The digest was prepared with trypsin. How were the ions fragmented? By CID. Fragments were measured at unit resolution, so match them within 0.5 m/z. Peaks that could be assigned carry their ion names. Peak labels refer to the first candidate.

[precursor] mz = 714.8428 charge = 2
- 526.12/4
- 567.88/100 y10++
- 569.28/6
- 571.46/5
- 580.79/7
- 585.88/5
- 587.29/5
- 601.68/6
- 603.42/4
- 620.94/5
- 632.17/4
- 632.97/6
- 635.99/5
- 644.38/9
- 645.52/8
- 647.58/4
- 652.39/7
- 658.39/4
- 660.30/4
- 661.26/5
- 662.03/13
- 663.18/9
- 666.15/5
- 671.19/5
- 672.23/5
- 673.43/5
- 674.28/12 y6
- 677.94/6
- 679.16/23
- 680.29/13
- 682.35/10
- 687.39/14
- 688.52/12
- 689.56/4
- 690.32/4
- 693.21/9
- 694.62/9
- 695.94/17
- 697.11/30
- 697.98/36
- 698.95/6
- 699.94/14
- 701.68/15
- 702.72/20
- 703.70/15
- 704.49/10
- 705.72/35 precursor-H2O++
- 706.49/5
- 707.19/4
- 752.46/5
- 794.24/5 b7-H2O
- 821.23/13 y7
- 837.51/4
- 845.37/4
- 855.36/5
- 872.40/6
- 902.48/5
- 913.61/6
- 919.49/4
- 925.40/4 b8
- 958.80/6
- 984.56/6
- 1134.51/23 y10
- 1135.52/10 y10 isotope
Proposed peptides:
* FFPSEFGLDVDR (highly likely, 90%)
Mods: none | Backbone bonds with an ion: 4 of 11 | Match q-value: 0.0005 | Neutral mass: 1427.671 Da | Order not shown by the fragments: P3-E5, G7-L8, D9-R12